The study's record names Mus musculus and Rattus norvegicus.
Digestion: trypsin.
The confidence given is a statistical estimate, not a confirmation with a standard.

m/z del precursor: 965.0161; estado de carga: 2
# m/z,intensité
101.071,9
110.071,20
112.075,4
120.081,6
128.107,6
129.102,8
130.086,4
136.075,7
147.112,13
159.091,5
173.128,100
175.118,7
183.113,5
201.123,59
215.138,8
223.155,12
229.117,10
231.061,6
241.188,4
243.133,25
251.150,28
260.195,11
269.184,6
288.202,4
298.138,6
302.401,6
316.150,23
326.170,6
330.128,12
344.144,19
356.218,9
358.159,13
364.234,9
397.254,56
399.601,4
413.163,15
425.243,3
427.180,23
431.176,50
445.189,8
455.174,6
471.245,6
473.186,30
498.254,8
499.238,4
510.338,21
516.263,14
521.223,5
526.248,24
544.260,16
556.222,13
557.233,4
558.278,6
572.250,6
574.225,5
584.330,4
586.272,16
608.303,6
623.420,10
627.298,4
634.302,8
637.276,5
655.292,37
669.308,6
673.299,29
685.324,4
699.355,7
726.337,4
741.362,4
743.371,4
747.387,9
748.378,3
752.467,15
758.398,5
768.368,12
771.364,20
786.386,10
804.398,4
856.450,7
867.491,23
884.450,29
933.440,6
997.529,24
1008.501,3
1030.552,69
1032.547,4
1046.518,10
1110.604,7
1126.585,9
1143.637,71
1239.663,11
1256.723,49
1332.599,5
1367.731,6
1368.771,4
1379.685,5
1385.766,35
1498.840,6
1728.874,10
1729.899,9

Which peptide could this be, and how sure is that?
TVDDLEIIYDELLHIK
Reliability: 99%

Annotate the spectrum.
110.071 = immonium H | 129.102 = y1-H2O | 130.086 = y1-NH3 | 136.075 = immonium Y | 147.112 = y1 | 173.128 = a2 | 183.113 = b2-H2O | 201.123 = b2 | 223.155 = internal-LH-CO | 229.117 = internal-DL | 231.061 = internal-DD | 251.150 = internal-LH | 260.195 = y2 | 298.138 = b3-H2O | 316.150 = b3 | 330.128 = internal-VDD | 344.144 = internal-DDL | 356.218 = internal-LEI | 358.159 = internal-DLE | 364.234 = internal-LLH | 397.254 = y3 | 413.163 = b4-H2O | 431.176 = b4 | 471.245 = internal-DLEI | 473.186 = internal-DDLE | 510.338 = y4 | 516.263 = a5 | 521.223 = internal-IYDE | 526.248 = b5-H2O | 544.260 = b5 | 623.420 = y5 | 655.292 = b6-H2O | 673.299 = b6 | 752.467 = y6 | 758.398 = a7 | 768.368 = b7-H2O | 786.386 = b7 | 867.491 = y7 | 1030.552 = y8 | 1143.637 = y9 | 1256.723 = y10 | 1385.766 = y11 | 1498.840 = y12
Probably mixed in: LESGVQFQNEAEIAGYILEC(+57.02)ENLLR (3+), giving 175.118 = y1 | 243.133 = b2 | 288.202 = y2 | 804.398 = y6 | 933.440 = y7 | 1046.518 = y8 | 1332.599 = b12 | 1379.685 = y11